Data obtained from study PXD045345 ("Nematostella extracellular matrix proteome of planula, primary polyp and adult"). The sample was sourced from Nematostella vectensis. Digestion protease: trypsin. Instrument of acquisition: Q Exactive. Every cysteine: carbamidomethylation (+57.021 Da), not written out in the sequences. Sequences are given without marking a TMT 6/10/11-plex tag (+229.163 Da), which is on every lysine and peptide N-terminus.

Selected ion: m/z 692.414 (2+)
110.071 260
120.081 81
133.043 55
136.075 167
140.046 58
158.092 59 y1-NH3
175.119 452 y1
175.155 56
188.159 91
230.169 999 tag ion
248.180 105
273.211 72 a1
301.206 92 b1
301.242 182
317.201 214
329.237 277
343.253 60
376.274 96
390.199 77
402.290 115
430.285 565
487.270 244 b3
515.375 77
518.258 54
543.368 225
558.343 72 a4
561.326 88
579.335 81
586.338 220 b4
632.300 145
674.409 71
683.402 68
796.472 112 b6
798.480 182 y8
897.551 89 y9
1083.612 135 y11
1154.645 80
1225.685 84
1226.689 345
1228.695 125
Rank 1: AGEVPILGGSVR
ID confidence: 99%
PTMs: only the fixed ones | Calculated monoisotopic mass: 1382.8085 Da | Explained intensity: 41% | Precursor neutral mass: 1382.813 Da | Stretches of unproven order: G2-E3, P5-I6, L7-V11